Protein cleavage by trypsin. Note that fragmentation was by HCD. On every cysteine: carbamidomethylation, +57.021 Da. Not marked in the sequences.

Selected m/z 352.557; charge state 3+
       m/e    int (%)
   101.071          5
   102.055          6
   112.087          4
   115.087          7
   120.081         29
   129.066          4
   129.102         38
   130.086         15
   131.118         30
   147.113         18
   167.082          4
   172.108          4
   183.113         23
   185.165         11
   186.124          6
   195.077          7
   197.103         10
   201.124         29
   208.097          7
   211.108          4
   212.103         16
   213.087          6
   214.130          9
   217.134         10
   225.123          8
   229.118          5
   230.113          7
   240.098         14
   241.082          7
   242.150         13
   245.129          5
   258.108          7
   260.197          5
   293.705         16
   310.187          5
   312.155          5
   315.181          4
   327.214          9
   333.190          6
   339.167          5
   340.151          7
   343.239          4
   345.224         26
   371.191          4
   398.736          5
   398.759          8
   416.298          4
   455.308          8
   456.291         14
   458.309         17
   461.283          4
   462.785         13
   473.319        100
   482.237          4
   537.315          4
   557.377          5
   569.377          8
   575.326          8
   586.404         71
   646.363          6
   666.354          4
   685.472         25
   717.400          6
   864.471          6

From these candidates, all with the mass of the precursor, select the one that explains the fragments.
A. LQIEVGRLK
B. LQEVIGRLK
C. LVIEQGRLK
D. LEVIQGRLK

B, which is LQEVIGRLK. Matched b and y fragment ions: 6 for A, 11 for B, 5 for C and 5 for D.

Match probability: 99%
Fragment assignments: 147.113 y1 +K, 260.197 y2 +L, 416.298 y3 +R, 473.319 y4 +G, 586.404 y5 +I, 293.705 y5^2, 685.472 y6 +V, 343.239 y6^2, 242.150 b2 +LQ, 371.191 b3 +E, 398.736 b7^2, 129.102 y1-H2O, 130.086 y1-NH3, 455.308 y4-H2O, 456.291 y4-NH3, 569.377 y5-NH3, 398.759 y7-H2O^2, 462.785 y8-H2O^2, 225.123 b2-NH3, 201.124 internal EV-CO, 211.108 internal EV-H2O, 214.130 internal GR, 229.118 internal EV, 230.113 internal QE-CO, 240.098 internal QE-H2O, 258.108 internal QE, 327.214 internal IGR, 101.071 imm Q, 102.055 imm E, 112.087 imm R-NH3
Another precursor seems to contribute: IGKFPFAANSRAK [z=4] - 461.283 y4, 575.326 y5, 646.363 y6, 717.400 y7, 864.471 y8